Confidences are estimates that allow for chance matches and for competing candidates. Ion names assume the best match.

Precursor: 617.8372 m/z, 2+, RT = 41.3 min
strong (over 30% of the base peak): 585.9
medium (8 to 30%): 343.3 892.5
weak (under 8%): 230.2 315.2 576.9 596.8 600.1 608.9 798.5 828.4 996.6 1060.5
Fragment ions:
| m/z | ion |
|---|---|
| 892.5 | y8 |
| 343.3 | b1 +[+229.1629]-L |
| 798.5 | b6 |
| 1060.5 | b8 +M[+15.9949]D |
| 315.2 | a1 |
| 608.9 | parent-H2O++ |
Best hit: [+229.1629]-LPSGTIM[+15.9949]DR, very likely, 90%
Mods: a TMT 6/10/11-plex tag on the N-terminus and oxidation on M7
Chemical formula: C49[13C]4H92N13[15N]O17S
Theoretical neutral mass: 1233.6590 Da
Mass error: +0.7 ppm
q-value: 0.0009
Protein match: Ubiquitin conjugation factor E4 B (UBE4B, O95155)
Protein's organism: Homo sapiens
Order not shown by the fragments: P2-I6, M7-D8

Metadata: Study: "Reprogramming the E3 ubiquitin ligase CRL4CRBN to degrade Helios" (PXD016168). Sample species: Homo sapiens. The sample: run type: fraction series; strain: Jurkat; material: cells; health: T-cell acute lymphoblastic leukemia cell line; time: 4 hours; tmt channels: vehicle (DMSO) x3, ALV1 1 µM, ALV2 1 µM; fraction: 7. Enzyme: trypsin. Fragmentation was carried out by CID, with Orbitrap Fusion Lumos as the instrument. Fragment m/z values are accurate only to about 0.5.